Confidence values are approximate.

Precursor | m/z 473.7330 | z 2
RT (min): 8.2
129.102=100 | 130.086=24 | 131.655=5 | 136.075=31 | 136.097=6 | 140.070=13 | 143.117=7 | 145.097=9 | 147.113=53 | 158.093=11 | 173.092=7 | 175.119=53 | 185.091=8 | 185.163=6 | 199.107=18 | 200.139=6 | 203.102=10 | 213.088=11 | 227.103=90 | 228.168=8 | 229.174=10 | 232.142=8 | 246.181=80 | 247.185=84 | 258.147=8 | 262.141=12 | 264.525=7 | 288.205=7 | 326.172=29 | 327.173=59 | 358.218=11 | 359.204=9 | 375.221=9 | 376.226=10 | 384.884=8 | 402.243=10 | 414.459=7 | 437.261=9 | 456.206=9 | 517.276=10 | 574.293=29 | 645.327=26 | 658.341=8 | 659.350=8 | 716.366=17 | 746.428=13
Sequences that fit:
#1 ETAAGDNLR: high, 99%
Error: -0.1 ppm
Cleavages seen: 7 of 8
Residues the ladder does not order: E1-T2
Interpreted peaks: 175.12 y(1), 574.29 y(5), 645.33 y(6), 716.37 y(7), 213.09 b(2)-H2O, 158.09 y(1)-NH3, 402.24 y(3), 203.10 a(2), 517.28 y(4), 288.21 y(2)

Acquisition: The sample originates from Arabidopsis thaliana. enzyme=trypsin. These are HCD spectra acquired on Orbitrap Exploris 480.